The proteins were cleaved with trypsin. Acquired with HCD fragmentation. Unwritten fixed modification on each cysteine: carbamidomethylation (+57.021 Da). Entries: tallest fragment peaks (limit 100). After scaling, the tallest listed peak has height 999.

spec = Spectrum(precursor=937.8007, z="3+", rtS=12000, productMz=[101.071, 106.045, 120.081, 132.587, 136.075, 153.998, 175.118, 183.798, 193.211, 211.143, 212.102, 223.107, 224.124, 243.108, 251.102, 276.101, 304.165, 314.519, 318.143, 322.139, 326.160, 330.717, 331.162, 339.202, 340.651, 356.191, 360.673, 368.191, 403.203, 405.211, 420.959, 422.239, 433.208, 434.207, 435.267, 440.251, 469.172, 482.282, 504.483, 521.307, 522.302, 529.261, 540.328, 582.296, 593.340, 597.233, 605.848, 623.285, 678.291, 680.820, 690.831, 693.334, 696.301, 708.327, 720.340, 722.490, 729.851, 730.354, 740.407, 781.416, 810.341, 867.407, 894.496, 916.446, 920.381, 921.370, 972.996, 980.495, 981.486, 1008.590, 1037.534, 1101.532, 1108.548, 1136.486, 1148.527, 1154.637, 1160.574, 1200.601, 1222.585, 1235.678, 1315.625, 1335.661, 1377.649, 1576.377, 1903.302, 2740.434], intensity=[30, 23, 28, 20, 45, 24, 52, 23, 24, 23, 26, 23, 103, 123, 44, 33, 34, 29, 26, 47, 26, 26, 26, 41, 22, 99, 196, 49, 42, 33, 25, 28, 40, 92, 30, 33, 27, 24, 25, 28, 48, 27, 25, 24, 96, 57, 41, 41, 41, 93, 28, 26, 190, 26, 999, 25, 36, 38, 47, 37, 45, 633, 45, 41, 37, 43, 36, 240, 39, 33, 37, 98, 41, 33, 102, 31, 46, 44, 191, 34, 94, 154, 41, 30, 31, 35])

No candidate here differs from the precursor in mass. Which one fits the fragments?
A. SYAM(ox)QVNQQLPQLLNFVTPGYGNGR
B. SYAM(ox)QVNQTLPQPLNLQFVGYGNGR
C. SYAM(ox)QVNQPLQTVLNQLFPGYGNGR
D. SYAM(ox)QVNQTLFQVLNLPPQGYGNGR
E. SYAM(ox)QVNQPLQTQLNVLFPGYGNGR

C
The b and y ions that match come to 11 for A, 10 for B, 19 for C, 9 for D and 16 for E.

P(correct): 99%
Peak labels:
101.07  Q immonium
120.08  F immonium
136.08  Y immonium
175.12  y1
211.14  int. PL
223.11  a2
243.11  int. NQ
251.10  b2
276.10  int. M(ox)Q
318.14  int. PGY
322.14  b3
339.20  int. QPL
356.19  int. LNQ
360.67  y7++
403.20  y4
434.21  y8++
440.25  int. PLQT
469.17  b4
597.23  b5
623.29  y6
678.29  b6-H2O
696.30  b6
720.34  y7
810.34  b7
867.41  y8
920.38  b8-H2O
921.37  b8-NH3
980.50  y9
1108.55  y10
1148.53  b10
1222.59  y11
1335.66  y12
1377.65  b12